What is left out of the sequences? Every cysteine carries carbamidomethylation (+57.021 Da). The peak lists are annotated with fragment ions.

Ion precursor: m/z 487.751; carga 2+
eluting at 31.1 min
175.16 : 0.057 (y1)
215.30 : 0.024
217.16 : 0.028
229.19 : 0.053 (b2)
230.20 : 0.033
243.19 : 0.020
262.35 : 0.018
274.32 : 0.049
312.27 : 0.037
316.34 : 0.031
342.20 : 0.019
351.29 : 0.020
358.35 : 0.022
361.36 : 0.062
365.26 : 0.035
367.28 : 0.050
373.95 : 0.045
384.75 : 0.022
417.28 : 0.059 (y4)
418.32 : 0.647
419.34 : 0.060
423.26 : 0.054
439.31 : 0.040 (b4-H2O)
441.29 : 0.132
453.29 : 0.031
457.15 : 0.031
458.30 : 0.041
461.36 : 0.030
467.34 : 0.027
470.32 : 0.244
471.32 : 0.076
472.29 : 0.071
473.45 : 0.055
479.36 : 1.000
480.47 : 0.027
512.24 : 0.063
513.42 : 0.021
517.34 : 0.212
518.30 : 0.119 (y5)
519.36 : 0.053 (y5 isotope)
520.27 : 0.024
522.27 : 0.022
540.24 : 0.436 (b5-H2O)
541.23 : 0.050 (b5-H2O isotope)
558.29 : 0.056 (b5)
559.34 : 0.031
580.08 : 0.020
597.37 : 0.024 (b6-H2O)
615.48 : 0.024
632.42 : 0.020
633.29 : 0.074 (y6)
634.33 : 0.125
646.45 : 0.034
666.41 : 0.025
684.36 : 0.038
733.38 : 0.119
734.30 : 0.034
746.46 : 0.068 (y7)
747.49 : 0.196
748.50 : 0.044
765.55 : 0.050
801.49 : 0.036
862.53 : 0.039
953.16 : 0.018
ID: IDLDTGANR (prob. 0.99)
Modifications: none
Formula: C39H67N13O16
Intensity explained: 20%
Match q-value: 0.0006
Stretches of unproven order: I1-D2, G6-N8

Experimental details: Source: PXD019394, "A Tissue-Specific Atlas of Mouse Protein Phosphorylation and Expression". The biological material was derived from Mus musculus. Conditions of this sample: run type: fraction series; material: brain; extract: whole proteome, in-gel tryptic digest; fraction: 1. The enzyme used for digestion was trypsin. Spectra were acquired by CID fragmentation; the instrument was LTQ Orbitrap. Fragment tolerance: 0.5 m/z.